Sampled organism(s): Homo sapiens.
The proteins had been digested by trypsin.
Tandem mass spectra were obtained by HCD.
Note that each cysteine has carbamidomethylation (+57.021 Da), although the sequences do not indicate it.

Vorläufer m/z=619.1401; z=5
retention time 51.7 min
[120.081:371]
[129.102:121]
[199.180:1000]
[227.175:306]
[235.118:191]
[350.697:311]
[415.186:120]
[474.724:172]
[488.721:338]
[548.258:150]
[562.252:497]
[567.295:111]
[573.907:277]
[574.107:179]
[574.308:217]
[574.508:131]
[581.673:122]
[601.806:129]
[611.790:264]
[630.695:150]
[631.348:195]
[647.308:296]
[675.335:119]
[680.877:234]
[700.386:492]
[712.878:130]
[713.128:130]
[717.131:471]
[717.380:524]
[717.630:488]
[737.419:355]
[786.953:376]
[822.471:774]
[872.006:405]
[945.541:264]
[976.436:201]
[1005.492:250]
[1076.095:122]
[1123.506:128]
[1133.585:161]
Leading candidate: ILPHHQNTGGFFVAVLVKKSSMPWNKR
Probability correct: 90%
Modifications: none
Chemical formula: C143H223N41O34S
Monoisotopic mass: 3090.6702 Da
Precursor error: -2.0 ppm
Species: Homo sapiens
Identified fragments:
120.081 → immonium F
199.180 → a2
227.175 → b2
235.118 → int(PH)
350.697 → y5 2+
567.295 → y9 2+
573.907 → y25 5+
574.107 → y25 5+ M+1
574.308 → y25 5+ M+2
574.508 → y25 5+ M+3
581.673 → y15 3+
601.806 → b11 2+
630.695 → y16 3+
631.348 → y10 2+
675.335 → b12 2+
680.877 → y11 2+
700.386 → y5
737.419 → y12 2+
786.953 → y13 2+
822.471 → y14 2+
872.006 → y15 2+
945.541 → y16 2+
1005.492 → y8
1076.095 → y19 2+
1133.585 → y9